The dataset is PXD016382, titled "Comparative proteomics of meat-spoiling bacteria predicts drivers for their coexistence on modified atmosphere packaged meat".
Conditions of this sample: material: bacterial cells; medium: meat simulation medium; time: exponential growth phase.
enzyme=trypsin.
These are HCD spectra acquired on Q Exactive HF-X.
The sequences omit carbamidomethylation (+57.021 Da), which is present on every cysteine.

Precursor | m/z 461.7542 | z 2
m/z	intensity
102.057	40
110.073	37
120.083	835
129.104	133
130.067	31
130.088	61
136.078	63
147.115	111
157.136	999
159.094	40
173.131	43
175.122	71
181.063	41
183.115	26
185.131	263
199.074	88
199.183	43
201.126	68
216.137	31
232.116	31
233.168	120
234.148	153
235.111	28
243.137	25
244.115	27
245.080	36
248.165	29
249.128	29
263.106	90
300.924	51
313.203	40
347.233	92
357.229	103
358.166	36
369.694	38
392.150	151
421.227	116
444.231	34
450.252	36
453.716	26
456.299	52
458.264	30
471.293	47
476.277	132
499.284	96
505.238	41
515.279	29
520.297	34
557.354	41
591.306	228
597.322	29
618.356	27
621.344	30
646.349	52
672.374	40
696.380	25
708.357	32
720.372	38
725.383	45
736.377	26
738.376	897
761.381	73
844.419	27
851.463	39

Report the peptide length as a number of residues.
Residues: 8.

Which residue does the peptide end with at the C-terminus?
Lysine, symbol K.

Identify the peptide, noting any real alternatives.
1) ALFDELSK | 0.99

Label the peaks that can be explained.
147.12 = y1 +K; 234.15 = y2 +S; 347.23 = y3 +L; 476.28 = y4 +E; 591.31 = y5 +D; 738.38 = y6 +F; 369.69 = y6(2+); 851.46 = y7 +L; 185.13 = b2 +AL; 129.10 = y1-H2O; 130.09 = y1-NH3; 216.14 = y2-H2O; 458.26 = y4-H2O; 720.37 = y6-H2O; 157.14 = a2; 173.13 = LS-CO internal; 183.12 = LS-H2O internal; 201.13 = LS internal; 235.11 = FD-CO internal; 243.14 = EL internal; 245.08 = DE internal; 263.11 = FD internal; 358.17 = DEL internal; 392.15 = FDE internal; 505.24 = LFDE internal; 102.06 = Imm-E; 120.08 = Imm-F
Likely also present: RVGWFDTVVM[+15.9949]R/3 at m/z 461.25, with 175.12 = y1; 313.20 = b3; 421.23 = y3; 499.28 = b4; 520.30 = y4; 621.34 = y5; 736.38 = y6; 761.38 = b6